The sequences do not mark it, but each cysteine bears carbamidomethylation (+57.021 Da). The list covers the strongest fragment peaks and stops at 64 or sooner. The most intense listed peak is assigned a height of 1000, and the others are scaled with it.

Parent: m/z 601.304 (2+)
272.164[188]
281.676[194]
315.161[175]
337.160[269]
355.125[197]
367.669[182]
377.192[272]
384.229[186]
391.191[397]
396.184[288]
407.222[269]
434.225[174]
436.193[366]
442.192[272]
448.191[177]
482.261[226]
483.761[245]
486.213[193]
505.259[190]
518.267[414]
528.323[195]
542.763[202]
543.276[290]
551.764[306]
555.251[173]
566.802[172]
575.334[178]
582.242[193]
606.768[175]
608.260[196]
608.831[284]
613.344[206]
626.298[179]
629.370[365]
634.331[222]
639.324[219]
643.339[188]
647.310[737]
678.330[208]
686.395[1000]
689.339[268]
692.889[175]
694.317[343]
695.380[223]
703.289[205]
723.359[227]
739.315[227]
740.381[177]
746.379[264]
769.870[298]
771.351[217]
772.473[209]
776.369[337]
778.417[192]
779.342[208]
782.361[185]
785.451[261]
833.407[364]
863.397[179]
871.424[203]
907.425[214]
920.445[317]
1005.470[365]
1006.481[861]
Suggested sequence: VPAGTSPSGLCR
Confidence: 75%
Could also be: nothing close
Precursor neutral mass: 1200.593 Da
Assignments: y10 1005.470, y7 776.369, y11++ 551.764, y6 689.339, y11-H2O++ 542.763, y4 505.259

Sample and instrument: Sample source (organism): Arabidopsis thaliana. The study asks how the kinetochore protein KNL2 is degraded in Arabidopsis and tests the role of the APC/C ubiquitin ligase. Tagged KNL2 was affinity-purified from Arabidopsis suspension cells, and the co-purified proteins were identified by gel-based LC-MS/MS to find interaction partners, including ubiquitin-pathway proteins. Sample details: extract: IgG bead affinity purification, in-gel tryptic digest. Protease: trypsin. Spectra from maXis.